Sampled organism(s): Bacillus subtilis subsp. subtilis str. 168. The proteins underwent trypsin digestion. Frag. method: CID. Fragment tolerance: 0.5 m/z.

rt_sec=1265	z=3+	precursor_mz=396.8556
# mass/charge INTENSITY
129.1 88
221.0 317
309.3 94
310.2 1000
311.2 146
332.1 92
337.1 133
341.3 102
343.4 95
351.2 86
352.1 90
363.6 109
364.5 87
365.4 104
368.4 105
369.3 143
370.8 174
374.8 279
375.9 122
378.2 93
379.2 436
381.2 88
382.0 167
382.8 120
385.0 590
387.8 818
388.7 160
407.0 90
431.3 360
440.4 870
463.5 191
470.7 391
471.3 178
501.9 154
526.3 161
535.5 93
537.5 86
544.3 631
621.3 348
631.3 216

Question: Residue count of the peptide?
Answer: Length: 9 residues.

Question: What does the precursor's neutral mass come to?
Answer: Computed: 1187.545 Da. Method: (m/z − 1.00728) × 3.

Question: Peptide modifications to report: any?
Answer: No modifications to list.

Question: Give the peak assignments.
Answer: 310.2 = y2 | 526.3 = y4 | 470.7 = y7 2+ | 544.3 = y8 2+ | 332.1 = b5 2+ | 440.4 = b7 2+ | 129.1 = y1-H2O | 431.3 = b7-H2O 2+ | 221.0 = a2

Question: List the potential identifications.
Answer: TFREETDYK (0.99)

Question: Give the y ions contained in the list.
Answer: y2, y4, y7 and y8.